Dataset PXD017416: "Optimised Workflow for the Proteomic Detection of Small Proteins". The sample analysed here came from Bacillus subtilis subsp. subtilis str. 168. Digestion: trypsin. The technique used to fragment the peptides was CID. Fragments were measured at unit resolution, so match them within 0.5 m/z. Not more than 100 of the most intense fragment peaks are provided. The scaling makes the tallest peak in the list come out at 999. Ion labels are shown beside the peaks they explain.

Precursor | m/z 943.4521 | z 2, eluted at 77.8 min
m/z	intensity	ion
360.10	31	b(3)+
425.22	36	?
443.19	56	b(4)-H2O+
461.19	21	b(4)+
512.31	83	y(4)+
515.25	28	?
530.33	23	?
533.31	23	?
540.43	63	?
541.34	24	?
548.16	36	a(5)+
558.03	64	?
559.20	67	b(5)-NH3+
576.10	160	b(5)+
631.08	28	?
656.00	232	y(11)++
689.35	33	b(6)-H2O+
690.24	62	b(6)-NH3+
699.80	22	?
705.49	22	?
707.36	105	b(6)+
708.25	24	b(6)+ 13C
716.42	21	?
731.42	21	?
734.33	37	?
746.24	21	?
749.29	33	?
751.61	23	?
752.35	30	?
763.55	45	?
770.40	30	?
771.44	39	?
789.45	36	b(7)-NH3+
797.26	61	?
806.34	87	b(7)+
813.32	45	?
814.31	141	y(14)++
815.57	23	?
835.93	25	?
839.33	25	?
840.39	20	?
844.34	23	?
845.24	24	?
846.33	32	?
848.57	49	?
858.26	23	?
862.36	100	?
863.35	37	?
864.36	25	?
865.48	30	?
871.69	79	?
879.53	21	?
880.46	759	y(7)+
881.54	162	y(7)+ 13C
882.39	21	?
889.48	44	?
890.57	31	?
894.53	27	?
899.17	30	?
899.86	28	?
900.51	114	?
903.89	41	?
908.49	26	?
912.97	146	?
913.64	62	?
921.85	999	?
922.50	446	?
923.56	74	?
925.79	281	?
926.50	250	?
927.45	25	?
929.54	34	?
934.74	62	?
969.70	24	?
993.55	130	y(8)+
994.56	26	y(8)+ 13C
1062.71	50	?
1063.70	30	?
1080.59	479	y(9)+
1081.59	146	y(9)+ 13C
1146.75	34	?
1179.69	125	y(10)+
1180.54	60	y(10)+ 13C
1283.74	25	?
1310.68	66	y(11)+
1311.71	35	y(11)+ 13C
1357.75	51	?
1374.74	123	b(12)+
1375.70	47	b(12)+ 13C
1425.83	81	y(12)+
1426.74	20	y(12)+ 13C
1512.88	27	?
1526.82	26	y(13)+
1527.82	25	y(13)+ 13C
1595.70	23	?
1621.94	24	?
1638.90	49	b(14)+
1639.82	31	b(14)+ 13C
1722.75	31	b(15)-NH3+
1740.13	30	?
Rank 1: [+43.0058]-TNTTDMVSIPRDTYTK [good]
Matched intensity: 45%
Bonds covered: 10 of 15
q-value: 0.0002
Order not shown by the fragments: T1-N2, P10-D12, T13-Y14, T15-K16